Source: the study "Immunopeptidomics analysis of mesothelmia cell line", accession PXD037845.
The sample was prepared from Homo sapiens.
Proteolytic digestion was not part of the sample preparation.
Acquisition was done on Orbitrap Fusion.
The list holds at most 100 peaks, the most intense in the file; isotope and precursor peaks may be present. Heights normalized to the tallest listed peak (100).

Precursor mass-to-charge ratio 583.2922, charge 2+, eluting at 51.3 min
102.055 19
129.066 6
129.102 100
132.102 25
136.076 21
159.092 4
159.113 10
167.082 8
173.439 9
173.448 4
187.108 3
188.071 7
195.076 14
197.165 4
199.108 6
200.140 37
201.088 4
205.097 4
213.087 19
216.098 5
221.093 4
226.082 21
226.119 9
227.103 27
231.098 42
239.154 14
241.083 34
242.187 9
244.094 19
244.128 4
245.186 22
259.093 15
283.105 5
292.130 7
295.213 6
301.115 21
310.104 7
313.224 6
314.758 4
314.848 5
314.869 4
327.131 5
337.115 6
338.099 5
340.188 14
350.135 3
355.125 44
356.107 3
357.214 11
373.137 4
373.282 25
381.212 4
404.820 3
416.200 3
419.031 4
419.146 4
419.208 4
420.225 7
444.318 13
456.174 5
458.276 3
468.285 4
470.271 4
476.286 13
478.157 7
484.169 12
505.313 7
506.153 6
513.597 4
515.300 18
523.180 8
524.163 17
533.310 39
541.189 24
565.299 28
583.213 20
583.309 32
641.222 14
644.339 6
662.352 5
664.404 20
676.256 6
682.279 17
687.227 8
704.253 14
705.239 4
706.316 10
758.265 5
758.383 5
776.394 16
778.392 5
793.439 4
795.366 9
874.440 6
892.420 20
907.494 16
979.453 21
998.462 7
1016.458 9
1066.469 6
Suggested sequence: EENEGYAKLI, 0.99
Precursor error: +3.1 ppm
Neutral mass: 1164.570 Da
Marked peaks: a1+ = 102.055, y1+ = 132.102, immonium Y = 136.076, a2+ = 231.098, b2-H2O+ = 241.083, y2+ = 245.186, b2+ = 259.093, int(NEG-H2O) = 283.105, int(GYA) = 292.130, int(NEG) = 301.115, int(AKL) = 313.224, int(EGY) = 350.135, b3-H2O+ = 355.125, b3-NH3+ = 356.107, b3+ = 373.137, y3+ = 373.282, int(GYAK) = 420.225, y4+ = 444.318, int(YAKL) = 476.286, b4-H2O+ = 484.169, b5-H2O+ = 541.189, y6+ = 664.404, b6-H2O+ = 704.253, b6-NH3+ = 705.239, y7+ = 793.439, y8+ = 907.494